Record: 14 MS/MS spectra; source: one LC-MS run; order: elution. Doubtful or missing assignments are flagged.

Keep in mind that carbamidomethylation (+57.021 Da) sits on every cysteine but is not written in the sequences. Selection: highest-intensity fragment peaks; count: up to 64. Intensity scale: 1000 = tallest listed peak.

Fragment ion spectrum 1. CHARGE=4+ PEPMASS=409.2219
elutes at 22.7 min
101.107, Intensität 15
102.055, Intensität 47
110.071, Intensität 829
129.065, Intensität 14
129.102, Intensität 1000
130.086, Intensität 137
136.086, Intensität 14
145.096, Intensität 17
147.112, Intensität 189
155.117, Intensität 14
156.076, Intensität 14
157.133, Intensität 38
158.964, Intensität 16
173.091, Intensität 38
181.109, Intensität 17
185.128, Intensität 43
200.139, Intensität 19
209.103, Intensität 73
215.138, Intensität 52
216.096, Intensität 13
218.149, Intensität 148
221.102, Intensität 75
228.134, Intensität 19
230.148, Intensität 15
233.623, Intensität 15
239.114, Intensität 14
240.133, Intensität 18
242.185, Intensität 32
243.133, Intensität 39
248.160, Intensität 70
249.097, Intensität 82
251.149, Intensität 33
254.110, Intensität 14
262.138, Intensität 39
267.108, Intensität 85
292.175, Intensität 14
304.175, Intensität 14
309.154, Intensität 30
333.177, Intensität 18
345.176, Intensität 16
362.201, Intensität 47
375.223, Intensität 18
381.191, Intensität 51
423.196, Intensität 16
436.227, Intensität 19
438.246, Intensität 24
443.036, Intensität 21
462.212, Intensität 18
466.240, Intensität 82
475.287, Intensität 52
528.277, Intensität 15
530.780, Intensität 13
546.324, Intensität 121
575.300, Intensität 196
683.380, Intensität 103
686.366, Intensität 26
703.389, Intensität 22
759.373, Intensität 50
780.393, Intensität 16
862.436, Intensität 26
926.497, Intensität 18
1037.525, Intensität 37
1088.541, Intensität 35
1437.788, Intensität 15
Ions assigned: imm. K 101.107, imm. E 102.055, imm. H 110.071, y1-H2O+ 129.102, y1-NH3+ 130.086, y1+ 147.112, AL-CO internal 157.133, y3-NH3++ 173.091, AH-CO internal 181.109, AL internal 185.128, b2+ 200.139, AH internal 209.103, LE-CO internal 215.138, NT internal 216.096, LN internal 228.134, y2-H2O+ 230.148, b4++ 233.623, EH-CO internal 239.114, LE internal 243.133, y2+ 248.160, EH-H2O internal 249.097, HL internal 251.149, EH internal 267.108, y3-NH3+ 345.176, y3+ 362.201, HALN internal 436.227, a4+ 438.246, b4+ 466.240, y4+ 475.287, y10++ 528.277, y5+ 546.324, y6+ 683.380, b8-H2O+ 862.436, y9+ 926.497, y10-H2O+ 1037.525, b10+ 1088.541
Candidate peptides:
1. AKEHLEATAHALNTK (0.99)
Chemical formula: C70H116N22O23 | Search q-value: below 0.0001

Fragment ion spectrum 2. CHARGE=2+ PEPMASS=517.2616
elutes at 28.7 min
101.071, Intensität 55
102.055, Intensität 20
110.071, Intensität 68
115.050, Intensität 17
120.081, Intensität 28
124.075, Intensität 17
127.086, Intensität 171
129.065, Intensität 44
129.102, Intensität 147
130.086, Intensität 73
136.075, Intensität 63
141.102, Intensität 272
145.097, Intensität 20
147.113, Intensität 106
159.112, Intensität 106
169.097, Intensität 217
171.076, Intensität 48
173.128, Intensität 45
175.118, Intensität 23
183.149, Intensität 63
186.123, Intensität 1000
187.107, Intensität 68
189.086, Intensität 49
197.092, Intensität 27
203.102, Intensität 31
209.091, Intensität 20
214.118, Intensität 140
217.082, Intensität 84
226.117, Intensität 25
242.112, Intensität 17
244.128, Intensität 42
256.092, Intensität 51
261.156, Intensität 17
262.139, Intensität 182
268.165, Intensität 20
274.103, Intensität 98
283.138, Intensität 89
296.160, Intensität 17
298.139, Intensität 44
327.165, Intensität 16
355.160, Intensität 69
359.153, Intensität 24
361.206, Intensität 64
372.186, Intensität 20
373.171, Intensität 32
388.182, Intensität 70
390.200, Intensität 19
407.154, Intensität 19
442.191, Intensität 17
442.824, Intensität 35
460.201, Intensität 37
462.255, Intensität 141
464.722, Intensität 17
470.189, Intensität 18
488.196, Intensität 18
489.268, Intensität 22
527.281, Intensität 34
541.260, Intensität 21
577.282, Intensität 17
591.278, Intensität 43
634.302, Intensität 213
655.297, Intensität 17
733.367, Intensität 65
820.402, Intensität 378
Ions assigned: y1-H2O+ 129.102, y1-NH3+ 130.086, y1+ 147.113, VS-CO internal 159.112, VS-H2O internal 169.097, a2+ 186.123, VS internal 187.107, DT-CO internal 189.086, b2-NH3+ 197.092, b2+ 214.118, DT internal 217.082, y2-H2O+ 244.128, GDT-H2O internal 256.092, y2+ 262.139, GDT internal 274.103, b3-H2O+ 283.138, SVGD internal 359.153, y3+ 361.206, VGDT internal 373.171, y4+ 462.255, y5+ 577.282, y6+ 634.302, b7-H2O+ 655.297, y7+ 733.367, y8+ 820.402
Candidate peptides:
1. NVSVGDTVDK (0.99)
Chemical formula: C42H72N12O18 | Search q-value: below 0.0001

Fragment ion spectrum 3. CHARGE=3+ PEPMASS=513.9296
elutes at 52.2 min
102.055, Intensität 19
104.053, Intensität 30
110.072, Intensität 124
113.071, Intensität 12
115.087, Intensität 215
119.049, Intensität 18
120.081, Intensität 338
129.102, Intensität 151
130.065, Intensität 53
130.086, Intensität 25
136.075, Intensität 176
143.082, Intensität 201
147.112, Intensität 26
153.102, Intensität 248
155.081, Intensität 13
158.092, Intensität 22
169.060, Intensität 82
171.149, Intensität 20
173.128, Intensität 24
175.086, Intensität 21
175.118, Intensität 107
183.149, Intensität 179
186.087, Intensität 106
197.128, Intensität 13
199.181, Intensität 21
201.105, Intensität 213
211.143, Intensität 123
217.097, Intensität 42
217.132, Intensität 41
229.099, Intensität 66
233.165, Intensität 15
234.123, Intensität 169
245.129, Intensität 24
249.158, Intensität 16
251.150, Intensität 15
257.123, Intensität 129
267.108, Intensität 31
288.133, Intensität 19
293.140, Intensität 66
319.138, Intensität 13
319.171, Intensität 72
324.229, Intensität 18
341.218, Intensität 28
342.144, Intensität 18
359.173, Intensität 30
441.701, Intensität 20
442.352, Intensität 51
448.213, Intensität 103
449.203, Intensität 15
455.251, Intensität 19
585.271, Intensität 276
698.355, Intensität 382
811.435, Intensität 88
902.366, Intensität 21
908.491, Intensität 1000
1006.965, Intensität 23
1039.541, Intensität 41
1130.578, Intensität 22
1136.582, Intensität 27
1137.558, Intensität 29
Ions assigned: imm. E 102.055, imm. M 104.053, imm. H 110.072, a2+ 115.087, imm. F 120.081, b2+ 143.082, y1-NH3+ 158.092, y1+ 175.118, PI-CO internal 183.149, AN internal 186.087, PM-CO internal 201.105, PI internal 211.143, FP-CO internal 217.132, PM internal 229.099, FP internal 245.129, LH internal 251.150, b3+ 257.123, HE internal 267.108, y5++ 293.140, y3+ 319.171, PIL internal 324.229, y4+ 448.213, y5+ 585.271, y6+ 698.355, y7+ 811.435, y8+ 908.491, y9+ 1039.541, y10+ 1136.582
Candidate peptides:
1. AANFPMPILHESGR (0.99)
Chemical formula: C68H106N20O19S | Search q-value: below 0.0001

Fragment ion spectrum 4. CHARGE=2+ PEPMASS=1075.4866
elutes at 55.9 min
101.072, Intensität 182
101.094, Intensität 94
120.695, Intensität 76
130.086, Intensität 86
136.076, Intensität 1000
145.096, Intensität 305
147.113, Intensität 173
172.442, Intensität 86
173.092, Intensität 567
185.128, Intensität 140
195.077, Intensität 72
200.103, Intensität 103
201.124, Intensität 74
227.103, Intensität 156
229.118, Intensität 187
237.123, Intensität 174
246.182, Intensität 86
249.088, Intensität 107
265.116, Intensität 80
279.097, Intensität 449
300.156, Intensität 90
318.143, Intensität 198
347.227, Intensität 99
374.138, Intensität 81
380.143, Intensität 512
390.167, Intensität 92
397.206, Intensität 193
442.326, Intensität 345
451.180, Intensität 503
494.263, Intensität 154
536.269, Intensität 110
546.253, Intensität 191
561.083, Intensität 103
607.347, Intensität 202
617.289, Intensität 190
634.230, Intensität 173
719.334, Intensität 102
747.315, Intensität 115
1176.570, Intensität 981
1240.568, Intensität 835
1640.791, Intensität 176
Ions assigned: imm. Q 101.072, y1-NH3+ 130.086, imm. Y 136.076, a2+ 145.096, y1+ 147.113, b2+ 173.092, LA internal 185.128, AQ internal 200.103, TV internal 201.124, PE internal 227.103, DL internal 229.118, TY-CO internal 237.123, y2+ 246.182, M[Oxidation]T internal 249.088, TY internal 265.116, YD internal 279.097, DLA internal 300.156, b3-H2O+ 318.143, y3+ 347.227, M[Oxidation]PE internal 374.138, TYD internal 380.143, PEY internal 390.167, b4+ 451.180, y4+ 494.263, b5-H2O+ 546.253, y5+ 607.347, b6-H2O+ 617.289, PEYED internal 634.230, PEYEDL internal 747.315, y10-CH4SO+ 1176.570, y10+ 1240.568
Candidate peptides:
1. ATYDLAQM[Oxidation]PEYEDLM[Oxidation]TVK (0.90)
Chemical formula: C93H144N20O34S2 | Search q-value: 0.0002

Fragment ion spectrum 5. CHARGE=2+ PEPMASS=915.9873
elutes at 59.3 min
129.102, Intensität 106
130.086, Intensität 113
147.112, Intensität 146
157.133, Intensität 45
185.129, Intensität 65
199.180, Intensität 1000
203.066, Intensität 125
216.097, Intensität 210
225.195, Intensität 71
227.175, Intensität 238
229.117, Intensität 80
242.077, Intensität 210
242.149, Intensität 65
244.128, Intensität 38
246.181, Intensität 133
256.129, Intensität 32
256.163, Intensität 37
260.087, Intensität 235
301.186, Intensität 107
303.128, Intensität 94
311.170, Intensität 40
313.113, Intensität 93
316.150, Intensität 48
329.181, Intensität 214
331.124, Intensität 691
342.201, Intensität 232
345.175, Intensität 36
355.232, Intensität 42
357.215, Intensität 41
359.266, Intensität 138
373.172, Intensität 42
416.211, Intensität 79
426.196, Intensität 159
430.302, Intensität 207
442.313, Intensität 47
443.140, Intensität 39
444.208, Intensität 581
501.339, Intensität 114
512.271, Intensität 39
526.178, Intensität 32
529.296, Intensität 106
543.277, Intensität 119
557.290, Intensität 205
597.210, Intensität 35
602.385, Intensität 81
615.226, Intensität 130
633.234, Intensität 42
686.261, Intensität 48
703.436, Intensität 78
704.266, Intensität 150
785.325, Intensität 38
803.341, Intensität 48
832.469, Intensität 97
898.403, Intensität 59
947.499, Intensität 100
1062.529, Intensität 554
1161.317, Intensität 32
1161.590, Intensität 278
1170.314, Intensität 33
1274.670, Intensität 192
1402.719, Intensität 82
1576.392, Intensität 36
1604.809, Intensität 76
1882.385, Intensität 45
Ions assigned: y1-H2O+ 129.102, y1-NH3+ 130.086, y1+ 147.112, AL-CO internal 157.133, AL internal 185.129, a2+ 199.180, DS internal 203.066, SGA internal 216.097, b2+ 227.175, ID internal 229.117, DSG-H2O internal 242.077, GAL internal 242.149, TAA internal 244.128, y2+ 246.181, AAL internal 256.163, DSG internal 260.087, IDS internal 316.150, SGAL internal 329.181, DSGA internal 331.124, b3+ 342.201, TTAA internal 345.175, AALV internal 355.232, TAAL internal 357.215, y3+ 359.266, IDSG internal 373.172, y4+ 430.302, y5+ 501.339, a6+ 529.296, b6+ 557.290, y6+ 602.385, y7+ 703.436, y8+ 832.469, y9+ 947.499, y10+ 1062.529, y11+ 1161.590, y12+ 1274.670, y14+ 1402.719, y16+ 1604.809
Candidate peptides:
1. IIDSGALVDDETTAALVK (0.99)
Chemical formula: C79H135N19O30 | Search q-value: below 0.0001

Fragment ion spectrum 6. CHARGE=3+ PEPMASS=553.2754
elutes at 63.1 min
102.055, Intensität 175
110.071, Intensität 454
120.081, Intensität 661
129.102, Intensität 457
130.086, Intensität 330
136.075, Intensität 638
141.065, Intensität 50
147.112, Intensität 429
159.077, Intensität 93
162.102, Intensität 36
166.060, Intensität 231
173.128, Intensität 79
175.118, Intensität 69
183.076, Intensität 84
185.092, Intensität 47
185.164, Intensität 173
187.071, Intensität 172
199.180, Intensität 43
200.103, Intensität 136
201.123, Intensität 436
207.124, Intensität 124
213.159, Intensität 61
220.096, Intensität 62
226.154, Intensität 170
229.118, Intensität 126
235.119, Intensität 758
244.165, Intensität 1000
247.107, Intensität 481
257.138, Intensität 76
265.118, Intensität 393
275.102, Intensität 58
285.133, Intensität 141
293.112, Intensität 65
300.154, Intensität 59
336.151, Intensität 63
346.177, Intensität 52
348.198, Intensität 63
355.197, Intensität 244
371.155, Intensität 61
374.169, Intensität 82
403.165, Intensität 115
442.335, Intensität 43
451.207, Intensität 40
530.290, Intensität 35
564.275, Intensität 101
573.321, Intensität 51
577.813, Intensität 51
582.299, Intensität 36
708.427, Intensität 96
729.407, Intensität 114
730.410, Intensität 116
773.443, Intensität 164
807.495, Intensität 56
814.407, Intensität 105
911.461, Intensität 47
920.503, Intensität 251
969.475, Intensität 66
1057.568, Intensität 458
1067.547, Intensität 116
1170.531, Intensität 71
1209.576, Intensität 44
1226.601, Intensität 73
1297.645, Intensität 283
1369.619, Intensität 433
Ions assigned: imm. E 102.055, imm. H 110.071, y1-H2O+ 129.102, y1-NH3+ 130.086, y1+ 147.112, y2-NH3+ 201.123, b4++ 235.119, b4-H2O+ 451.207, b5+ 582.299, b12+ 1369.619
Candidate peptides:
1. HM[Oxidation]ALLTDDVDEIAAK (0.45)

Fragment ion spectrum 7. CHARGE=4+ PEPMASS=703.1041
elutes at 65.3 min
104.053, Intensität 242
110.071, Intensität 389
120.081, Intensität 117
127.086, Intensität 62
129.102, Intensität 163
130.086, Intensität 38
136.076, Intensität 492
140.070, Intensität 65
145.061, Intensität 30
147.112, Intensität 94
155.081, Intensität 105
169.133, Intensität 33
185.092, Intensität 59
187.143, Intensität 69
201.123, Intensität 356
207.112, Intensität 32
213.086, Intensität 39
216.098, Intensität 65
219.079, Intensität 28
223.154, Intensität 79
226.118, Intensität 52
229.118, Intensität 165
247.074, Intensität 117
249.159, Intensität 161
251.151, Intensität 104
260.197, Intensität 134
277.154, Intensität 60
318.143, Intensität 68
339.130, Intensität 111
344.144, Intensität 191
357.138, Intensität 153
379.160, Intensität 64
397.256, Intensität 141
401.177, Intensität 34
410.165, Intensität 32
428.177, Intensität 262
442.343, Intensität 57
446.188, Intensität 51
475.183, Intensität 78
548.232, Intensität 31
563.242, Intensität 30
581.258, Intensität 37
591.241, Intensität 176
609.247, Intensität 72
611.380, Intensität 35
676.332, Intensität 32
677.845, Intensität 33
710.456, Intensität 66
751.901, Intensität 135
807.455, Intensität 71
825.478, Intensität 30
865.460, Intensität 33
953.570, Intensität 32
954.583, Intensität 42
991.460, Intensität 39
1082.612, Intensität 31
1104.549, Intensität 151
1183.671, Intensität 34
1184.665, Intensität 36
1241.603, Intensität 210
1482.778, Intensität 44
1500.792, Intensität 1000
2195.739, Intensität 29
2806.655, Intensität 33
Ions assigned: imm. M 104.053, imm. H 110.071, PG-CO internal 127.086, y1-H2O+ 129.102, y1-NH3+ 130.086, imm. Y 136.076, SG internal 145.061, y1+ 147.112, PG internal 155.081, VT internal 201.123, b2-H2O+ 213.086, SGA internal 216.098, MD-CO internal 219.079, IH-CO internal 223.154, DI internal 229.118, MD internal 247.074, YI-CO internal 249.159, IH internal 251.151, y2+ 260.197, YI internal 277.154, PGY internal 318.143, DID internal 344.144, b4-H2O+ 357.138, SGAY internal 379.160, y3+ 397.256, b5-H2O+ 428.177, b5+ 446.188, MDID internal 475.183, PGYTE internal 548.232, a6+ 581.258, b6-H2O+ 591.241, b6+ 609.247, y5+ 611.380, PGYTEK internal 676.332, y6+ 710.456, y14++ 807.455, y7+ 825.478, y8+ 953.570, y9+ 1082.612, y10+ 1183.671, y10+ isotope 1184.665, y13-H2O+ 1482.778, y13+ 1500.792
Candidate peptides:
1. ETSGAYIMDIDLPGYTEKDVTIHLK (0.99)
Chemical formula: C125H197N29O42S | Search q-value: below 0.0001

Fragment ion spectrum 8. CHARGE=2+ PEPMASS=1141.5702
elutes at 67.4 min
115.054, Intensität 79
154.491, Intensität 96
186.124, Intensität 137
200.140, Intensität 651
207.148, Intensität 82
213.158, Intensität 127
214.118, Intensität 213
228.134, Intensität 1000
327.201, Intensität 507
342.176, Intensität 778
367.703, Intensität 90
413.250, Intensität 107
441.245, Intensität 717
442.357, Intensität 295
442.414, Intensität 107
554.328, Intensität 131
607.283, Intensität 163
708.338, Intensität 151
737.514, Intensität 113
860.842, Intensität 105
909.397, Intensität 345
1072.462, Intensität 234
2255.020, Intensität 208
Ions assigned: NV-CO internal 186.124, a2+ 200.140, VL internal 213.158, NV internal 214.118, b2+ 228.134, INV internal 327.201, b3+ 342.176, a4+ 413.250, b4+ 441.245, b5+ 554.328, y6+ 607.283, y7+ 708.338, y9+ 909.397, y10+ 1072.462
Candidate peptides:
1. NINVLVLDTEVYSNTGGQMSK (0.90)
Chemical formula: C97H160N26O35S | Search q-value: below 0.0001

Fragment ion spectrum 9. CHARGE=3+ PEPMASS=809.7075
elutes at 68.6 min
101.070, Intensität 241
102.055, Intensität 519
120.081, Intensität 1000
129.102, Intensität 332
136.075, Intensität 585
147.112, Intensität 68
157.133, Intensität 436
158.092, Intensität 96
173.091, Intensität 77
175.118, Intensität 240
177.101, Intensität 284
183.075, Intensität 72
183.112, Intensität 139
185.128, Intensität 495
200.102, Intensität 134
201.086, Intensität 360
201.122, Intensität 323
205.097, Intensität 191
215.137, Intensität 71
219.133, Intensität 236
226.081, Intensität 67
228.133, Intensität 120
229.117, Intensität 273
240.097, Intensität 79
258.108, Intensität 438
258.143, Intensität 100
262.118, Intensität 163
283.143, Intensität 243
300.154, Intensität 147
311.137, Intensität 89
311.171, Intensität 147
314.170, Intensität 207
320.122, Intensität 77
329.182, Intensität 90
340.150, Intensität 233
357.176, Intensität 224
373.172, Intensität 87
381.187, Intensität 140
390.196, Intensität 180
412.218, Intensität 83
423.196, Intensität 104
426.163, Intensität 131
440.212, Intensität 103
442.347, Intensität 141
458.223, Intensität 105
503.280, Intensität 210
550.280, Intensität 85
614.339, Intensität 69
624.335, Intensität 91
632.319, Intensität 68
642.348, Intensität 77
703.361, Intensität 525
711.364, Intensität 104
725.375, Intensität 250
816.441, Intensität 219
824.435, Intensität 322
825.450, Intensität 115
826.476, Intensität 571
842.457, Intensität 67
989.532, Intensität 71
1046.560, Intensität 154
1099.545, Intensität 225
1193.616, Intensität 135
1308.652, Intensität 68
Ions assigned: imm. Q 101.070, imm. E 102.055, imm. F 120.081, y1-H2O+ 129.102, y1+ 147.112, a2+ 177.101, GAA internal 200.102, b2+ 205.097, EGA-H2O internal 240.097, EGA internal 258.108, y2-H2O+ 258.143, b3+ 262.118, IAE internal 314.170, ELN internal 357.176, y3-NH3+ 373.172, y3+ 390.196, y4+ 503.280, y5+ 632.319, y6+ 703.361, y7+ 816.441
Candidate peptides:
1. GFGFVEM[Oxidation]ADEGAAQNAIAELNEK (0.90)
Chemical formula: C104H159N27O38S | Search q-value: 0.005

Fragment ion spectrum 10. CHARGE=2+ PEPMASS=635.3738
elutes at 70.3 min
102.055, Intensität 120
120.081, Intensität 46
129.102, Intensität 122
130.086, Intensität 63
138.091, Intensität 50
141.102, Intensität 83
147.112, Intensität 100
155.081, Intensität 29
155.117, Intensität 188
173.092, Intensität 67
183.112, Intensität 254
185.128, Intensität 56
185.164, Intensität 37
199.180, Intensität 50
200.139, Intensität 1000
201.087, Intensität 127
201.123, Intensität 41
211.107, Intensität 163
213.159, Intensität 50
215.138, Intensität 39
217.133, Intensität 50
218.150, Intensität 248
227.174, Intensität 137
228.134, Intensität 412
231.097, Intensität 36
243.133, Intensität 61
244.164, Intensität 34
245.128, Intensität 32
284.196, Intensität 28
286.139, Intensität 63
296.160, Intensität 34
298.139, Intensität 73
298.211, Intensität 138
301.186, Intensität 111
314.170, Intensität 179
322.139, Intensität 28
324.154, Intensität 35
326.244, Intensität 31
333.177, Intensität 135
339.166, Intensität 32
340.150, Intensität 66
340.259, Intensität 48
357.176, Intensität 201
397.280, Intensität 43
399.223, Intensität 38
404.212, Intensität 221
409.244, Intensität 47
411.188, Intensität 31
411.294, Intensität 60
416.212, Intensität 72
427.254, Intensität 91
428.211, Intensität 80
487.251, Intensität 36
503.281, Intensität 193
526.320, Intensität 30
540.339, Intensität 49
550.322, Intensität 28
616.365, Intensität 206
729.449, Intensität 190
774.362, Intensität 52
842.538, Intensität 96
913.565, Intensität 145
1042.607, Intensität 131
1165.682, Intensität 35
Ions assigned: imm. E 102.055, y1-H2O+ 129.102, y1-NH3+ 130.086, y1+ 147.112, EA-CO internal 173.092, AL internal 185.128, LV-CO internal 185.164, LL-CO internal 199.180, a2+ 200.139, EA internal 201.087, y2-NH3+ 201.123, b2-NH3+ 211.107, LV internal 213.159, LE-CO internal 215.138, y2+ 218.150, LL internal 227.174, b2+ 228.134, LE internal 243.133, LVA internal 284.196, VAD internal 286.139, LEA-H2O internal 296.160, ALL internal 298.211, LEA internal 314.170, LLV internal 326.244, y3+ 333.177, b3-H2O+ 339.166, b3-NH3+ 340.150, LLL internal 340.259, b3+ 357.176, LLVA internal 397.280, LVAD internal 399.223, y4+ 404.212, b4-NH3+ 411.188, ALLL internal 411.294, LEAL internal 427.254, b4+ 428.211, y5+ 503.281, y6+ 616.365, y7+ 729.449, y8+ 842.538, y9+ 913.565, y10+ 1042.607
Candidate peptides:
1. NLEALLLVADAK (0.99)
Chemical formula: C57H100N14O18 | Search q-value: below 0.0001

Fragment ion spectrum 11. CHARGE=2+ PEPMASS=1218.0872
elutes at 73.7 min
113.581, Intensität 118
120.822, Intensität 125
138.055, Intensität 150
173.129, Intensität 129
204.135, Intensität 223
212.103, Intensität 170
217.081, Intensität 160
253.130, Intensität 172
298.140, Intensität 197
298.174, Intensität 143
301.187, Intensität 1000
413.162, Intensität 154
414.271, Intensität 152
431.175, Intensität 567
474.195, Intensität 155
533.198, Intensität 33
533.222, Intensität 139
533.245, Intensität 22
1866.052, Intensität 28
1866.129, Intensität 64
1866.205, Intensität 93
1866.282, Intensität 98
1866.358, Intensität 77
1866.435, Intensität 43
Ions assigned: y2+ 204.135, PN internal 212.103, b2+ 217.081, b3-H2O+ 298.140, PTV internal 298.174, y3+ 301.187, b4-H2O+ 413.162, y4+ 414.271, b4+ 431.175, PNFD internal 474.195
Candidate peptides:
1. DTVDFIPNFDDSTQEPTVLPGK (0.60)

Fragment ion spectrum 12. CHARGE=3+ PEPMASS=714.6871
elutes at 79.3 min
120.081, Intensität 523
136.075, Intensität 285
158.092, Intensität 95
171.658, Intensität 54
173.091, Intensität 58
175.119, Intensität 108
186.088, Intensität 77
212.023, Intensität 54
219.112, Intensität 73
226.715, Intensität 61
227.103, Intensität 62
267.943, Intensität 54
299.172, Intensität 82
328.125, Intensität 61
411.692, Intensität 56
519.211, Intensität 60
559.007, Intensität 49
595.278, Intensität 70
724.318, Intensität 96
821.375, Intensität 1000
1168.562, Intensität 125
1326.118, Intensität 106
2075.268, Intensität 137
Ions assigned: imm. F 120.081, imm. Y 136.075, a2+ 158.092, y1+ 175.119, b2+ 186.088, AF internal 219.112, PE internal 227.103, b3+ 299.172, PEEY internal 519.211, y4+ 595.278, y5+ 724.318, y6+ 821.375, y9+ 1168.562
Candidate peptides:
1. NALAAFDASLSFLPEEYQR (0.90)
Chemical formula: C97H144N24O31 | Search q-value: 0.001

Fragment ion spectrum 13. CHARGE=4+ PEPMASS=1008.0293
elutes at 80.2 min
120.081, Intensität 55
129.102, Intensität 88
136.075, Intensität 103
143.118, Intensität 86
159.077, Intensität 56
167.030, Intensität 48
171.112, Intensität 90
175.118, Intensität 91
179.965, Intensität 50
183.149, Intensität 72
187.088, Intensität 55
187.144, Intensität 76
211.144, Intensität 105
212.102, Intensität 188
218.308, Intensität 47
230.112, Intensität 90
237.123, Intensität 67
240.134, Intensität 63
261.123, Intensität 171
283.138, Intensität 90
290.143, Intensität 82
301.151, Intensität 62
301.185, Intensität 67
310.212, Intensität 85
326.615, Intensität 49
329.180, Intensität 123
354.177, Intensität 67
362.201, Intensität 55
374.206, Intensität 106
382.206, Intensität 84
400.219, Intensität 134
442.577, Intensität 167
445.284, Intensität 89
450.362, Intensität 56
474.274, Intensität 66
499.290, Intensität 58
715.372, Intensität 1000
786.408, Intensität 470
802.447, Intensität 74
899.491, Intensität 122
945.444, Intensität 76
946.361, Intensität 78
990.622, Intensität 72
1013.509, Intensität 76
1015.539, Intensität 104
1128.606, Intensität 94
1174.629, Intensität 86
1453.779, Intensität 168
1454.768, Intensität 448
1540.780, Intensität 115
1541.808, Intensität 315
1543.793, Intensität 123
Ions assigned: y1-H2O+ 129.102, AV-CO internal 143.118, b2+ 159.077, AV internal 171.112, b3-H2O+ 212.102, b3+ 230.112, APA internal 240.134, PAN internal 283.138, y6-NH3++ 301.151, a4+ 301.185, b4+ 329.180, APAN internal 354.177, y3+ 362.201, b5-H2O+ 382.206, b5+ 400.219, b6+ 499.290, y7+ 715.372, y8+ 786.408, y9+ 899.491, b15+ 1543.793
Candidate peptides:
1. ASAVAVIDVMLDKTELTLEEEKTEQLTATIAPANATNK (0.90)
Chemical formula: C173H294N44O63S | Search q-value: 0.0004

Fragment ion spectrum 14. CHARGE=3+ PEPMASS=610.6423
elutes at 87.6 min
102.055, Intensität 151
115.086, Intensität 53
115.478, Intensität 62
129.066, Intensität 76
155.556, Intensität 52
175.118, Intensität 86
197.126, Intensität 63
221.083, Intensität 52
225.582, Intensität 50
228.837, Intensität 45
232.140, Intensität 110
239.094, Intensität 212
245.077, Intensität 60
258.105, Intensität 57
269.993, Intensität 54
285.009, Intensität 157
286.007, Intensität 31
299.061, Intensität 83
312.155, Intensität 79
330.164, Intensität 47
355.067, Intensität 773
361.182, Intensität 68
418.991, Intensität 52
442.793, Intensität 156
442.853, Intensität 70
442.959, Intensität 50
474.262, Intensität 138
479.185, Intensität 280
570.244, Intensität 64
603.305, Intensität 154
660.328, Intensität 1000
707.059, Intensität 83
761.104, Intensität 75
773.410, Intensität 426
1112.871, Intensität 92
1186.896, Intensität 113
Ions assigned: a1+ 102.055, y1+ 175.118, y2+ 232.140, DE internal 245.077, b2+ 258.105, LDT-H2O internal 312.155, LDT internal 330.164, y3+ 361.182, y4+ 474.262, b5-NH3+ 570.244, y5+ 603.305, y6+ 660.328, y7+ 773.410
Candidate peptides:
1. EQLDTIDELLGELEGR (0.99)
Chemical formula: C77H128N20O31 | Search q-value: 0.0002

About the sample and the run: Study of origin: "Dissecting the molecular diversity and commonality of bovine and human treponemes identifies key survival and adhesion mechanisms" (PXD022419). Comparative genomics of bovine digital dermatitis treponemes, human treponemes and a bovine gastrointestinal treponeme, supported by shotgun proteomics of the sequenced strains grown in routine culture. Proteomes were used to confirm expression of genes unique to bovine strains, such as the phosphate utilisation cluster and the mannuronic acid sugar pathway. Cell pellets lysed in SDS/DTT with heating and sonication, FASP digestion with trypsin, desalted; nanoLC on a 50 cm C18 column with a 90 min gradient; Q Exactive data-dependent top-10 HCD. Experimental condition: material: cell pellet. Protein digestion was performed with trypsin. Spectra were acquired on Q Exactive.